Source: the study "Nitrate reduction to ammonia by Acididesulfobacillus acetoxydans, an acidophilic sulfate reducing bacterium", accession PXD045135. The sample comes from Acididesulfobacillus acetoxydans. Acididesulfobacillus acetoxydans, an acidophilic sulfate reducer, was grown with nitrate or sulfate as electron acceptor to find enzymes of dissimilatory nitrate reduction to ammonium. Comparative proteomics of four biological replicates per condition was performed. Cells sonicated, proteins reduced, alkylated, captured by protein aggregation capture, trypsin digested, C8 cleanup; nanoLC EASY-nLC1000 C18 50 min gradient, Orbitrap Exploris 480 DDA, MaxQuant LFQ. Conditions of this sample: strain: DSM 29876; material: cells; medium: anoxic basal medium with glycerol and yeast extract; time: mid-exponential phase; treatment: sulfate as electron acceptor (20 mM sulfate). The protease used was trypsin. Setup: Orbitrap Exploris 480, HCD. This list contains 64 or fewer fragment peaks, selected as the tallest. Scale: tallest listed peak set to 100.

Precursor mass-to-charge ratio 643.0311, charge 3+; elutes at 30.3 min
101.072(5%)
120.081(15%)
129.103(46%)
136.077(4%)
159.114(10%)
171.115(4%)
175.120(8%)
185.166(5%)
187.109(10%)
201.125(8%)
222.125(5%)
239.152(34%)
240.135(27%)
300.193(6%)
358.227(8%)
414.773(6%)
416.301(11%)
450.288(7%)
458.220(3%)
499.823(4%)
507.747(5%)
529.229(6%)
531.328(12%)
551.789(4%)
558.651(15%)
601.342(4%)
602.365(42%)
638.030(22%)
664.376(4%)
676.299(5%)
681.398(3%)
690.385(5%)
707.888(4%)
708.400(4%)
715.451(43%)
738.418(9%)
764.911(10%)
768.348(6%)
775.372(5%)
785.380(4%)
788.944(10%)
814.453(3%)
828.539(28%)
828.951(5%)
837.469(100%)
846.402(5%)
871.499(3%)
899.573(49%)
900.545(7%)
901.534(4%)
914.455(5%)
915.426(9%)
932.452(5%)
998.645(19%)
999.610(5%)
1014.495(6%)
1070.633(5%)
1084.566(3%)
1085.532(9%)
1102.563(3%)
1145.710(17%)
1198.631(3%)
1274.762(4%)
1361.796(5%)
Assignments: 187.11 -> b2, 159.11 -> a2, 764.91 -> y15++, 175.12 -> y1, 900.55 -> y8, 300.19 -> b3, 1070.63 -> y10, 999.61 -> y9, 707.89 -> y14++, 664.38 -> y13++, 814.45 -> y16++
Proposed sequence: SVLVNSGAEAVENAVKIAR
Probability: 90%
Modified residues: none
Theoretical neutral mass: 1926.0534 Da
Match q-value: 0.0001
Taxon: Acididesulfobacillus acetoxydans
Precursor neutral mass: 1926.071 Da
Order not shown by the fragments: S1-V2, G7-E9, E12-A18